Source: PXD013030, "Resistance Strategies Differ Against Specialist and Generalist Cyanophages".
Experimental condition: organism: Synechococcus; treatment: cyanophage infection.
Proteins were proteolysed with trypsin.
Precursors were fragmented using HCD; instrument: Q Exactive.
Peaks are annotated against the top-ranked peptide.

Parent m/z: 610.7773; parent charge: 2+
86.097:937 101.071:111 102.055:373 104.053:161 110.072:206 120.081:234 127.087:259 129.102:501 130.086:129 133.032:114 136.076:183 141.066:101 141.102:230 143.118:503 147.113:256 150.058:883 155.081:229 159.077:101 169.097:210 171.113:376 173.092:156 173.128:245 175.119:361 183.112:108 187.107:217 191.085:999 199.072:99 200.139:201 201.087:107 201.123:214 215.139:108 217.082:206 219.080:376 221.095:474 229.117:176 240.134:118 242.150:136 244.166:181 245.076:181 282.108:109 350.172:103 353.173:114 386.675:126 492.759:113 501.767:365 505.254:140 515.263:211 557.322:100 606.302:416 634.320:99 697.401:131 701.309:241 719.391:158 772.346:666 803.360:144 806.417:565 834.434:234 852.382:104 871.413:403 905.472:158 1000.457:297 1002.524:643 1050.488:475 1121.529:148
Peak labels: 150.058 [y1 +M]; 221.095 [y2 +A]; 701.309 [b7]; 772.346 [b8 +A]; 386.675 [b8^2]; 871.413 [b9 +V]; 1000.457 [b10 +E]; 102.055 [immonium E]; 104.053 [immonium M]
Suggested sequence: KDEADAAAVEAM
Reliability: 90%
Modifications: none | Chemical formula: C49H81N13O21S | Calculated mass: 1219.5391 Da | Error: +0.8 ppm | Explained intensity: 21% | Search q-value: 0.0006 | Precursor neutral mass: 1219.540 Da